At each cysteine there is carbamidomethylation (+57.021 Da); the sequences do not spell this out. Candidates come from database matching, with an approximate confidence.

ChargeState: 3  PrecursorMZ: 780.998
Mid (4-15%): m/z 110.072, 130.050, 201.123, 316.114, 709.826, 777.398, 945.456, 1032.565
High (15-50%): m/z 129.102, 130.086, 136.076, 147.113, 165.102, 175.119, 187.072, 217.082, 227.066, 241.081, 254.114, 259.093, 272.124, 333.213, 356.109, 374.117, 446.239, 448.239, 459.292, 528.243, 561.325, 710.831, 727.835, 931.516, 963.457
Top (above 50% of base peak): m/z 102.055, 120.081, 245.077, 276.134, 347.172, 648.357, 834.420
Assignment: FQAVGEEDEEDEEGESLDSVK
How sure: 99%
Other possibilities: nothing close
Chemical formula: C96H145N23O45; Cleavages seen: 11 of 20; Protein's organism: Homo sapiens; Order taken from the database: F1-Q2, G5-E12, S19-V20
Peak labels:
- 102.055: imm(E)
- 120.081: imm(F)
- 129.102: y1-H2O+
- 130.086: y1-NH3+
- 147.113: y1+
- 187.072: internal GE
- 201.123: internal SL
- 217.082: internal ES
- 227.066: internal ED-H2O
- 241.081: internal EE-H2O
- 245.077: internal ED
- 259.093: internal EE
- 276.134: b2+
- 316.114: internal GEE
- 333.213: y3+
- 347.172: b3+
- 356.109: internal EED-H2O
- 374.117: internal EED
- 446.239: b4+
- 448.239: y4+
- 561.325: y5+
- 648.357: y6+
- 777.398: y7+
- 834.420: y8+
- 945.456: y9-H2O+
- 963.457: y9+

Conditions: Organism: Homo sapiens. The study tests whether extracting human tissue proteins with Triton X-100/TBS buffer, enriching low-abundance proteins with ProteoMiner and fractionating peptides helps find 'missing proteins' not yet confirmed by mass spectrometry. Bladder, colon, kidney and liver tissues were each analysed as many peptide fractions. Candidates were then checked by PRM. Experimental condition: material: kidney tissue; method: LC-MS/MS, Q Exactive HF. Proteolytic enzyme: trypsin. The spectra were recorded with HCD fragmentation.